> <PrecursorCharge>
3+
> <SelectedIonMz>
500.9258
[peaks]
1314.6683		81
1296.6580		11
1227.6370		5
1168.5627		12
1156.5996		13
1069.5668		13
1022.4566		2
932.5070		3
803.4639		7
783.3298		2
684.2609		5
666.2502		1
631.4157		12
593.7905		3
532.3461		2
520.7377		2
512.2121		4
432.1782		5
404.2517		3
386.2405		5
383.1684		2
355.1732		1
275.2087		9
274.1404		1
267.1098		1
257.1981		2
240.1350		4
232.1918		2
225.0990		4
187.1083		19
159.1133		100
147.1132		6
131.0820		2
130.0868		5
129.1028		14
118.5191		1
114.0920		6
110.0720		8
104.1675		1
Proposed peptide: SVSASHEGDVKEKK
Match confidence: 0.99
Mods: none
Precursor mass error: -1.6 ppm
Share of listed intensity explained: 86%
Cleavages seen: 11 of 13
From protein: Delta(14)-sterol reductase LBR (Lbr, Q3U9G9)
Protein positions: 101-114
Organism: Mus musculus
Measured neutral mass: 1499.756 Da
Residues whose order the peaks leave open: S1-V2, G8-D9
Fragment matches: 110.0720 immonium H | 129.1028 y1-H2O | 130.0868 y1-NH3 | 147.1132 y1 | 159.1133 a2 | 187.1083 b2 | 225.0990 int. SH | 257.1981 y2-H2O | 267.1098 int. HE | 274.1404 b3 | 275.2087 y2 | 383.1684 int. SASH | 386.2405 y3-H2O | 404.2517 y3 | 532.3461 y4 | 631.4157 y5 | 803.4639 y7 | 932.5070 y8 | 1069.5668 y9 | 1156.5996 y10 | 1227.6370 y11 | 1296.6580 y12-H2O | 1314.6683 y12

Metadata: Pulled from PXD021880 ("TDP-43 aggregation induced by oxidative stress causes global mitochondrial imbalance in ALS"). The sample derives from Mus musculus. The enzyme used for digestion was trypsin. Instrument for these spectra: Q Exactive HF. The peak lists were processed by MaxQuant, which moves fragments of known charge to their 1+ m/z.